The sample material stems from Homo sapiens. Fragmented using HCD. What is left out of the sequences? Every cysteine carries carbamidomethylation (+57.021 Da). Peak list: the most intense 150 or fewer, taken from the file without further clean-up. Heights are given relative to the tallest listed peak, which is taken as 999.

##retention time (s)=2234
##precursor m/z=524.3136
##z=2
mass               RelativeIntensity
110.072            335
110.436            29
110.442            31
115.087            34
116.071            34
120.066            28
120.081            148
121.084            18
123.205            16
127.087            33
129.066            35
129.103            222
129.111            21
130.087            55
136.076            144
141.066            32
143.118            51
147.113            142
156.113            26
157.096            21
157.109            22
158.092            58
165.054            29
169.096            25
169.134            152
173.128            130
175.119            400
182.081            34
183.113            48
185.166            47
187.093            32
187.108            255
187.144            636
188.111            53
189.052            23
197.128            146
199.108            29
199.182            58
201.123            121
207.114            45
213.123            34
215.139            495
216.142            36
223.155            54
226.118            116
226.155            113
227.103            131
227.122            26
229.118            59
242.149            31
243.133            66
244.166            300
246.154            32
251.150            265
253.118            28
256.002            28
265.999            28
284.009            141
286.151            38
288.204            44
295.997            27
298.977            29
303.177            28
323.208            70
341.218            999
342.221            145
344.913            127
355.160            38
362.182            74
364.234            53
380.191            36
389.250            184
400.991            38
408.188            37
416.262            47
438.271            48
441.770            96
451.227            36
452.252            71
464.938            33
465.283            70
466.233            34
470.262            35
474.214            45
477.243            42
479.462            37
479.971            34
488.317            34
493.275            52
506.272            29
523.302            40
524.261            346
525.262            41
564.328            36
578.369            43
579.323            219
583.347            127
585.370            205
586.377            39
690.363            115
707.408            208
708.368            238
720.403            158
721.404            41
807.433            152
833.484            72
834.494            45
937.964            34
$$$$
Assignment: TLLHLEPPK (very high, 99%)
Modified residues: none; Molecular formula: C49H82N12O13; Calculated mass: 1046.6124 Da; Explained intensity: 45%; Cleavages seen: 7 of 8; Precursor neutral mass: 1046.613 Da; Order not fixed by the main ion series: T1-L2
Ions assigned: {"110.07": "imm. H", "129.10": "y1-H2O", "130.09": "y1-NH3", "147.11": "y1", "187.14": "a2", "197.13": "b2-H2O", "215.14": "b2", "216.14": "b2 13C", "226.16": "y2-H2O", "244.17": "y2", "323.21": "y3-H2O", "341.22": "y3", "342.22": "y3 13C", "362.18": "HLE-H2O internal", "364.23": "LLH internal", "380.19": "HLE internal", "452.25": "y4-H2O", "465.28": "b4", "470.26": "y4", "477.24": "HLEP internal", "493.28": "LHLE internal", "578.37": "b5", "583.35": "y5", "707.41": "b6", "720.40": "y6", "721.40": "y6 13C", "833.48": "y7", "834.49": "y7 13C"}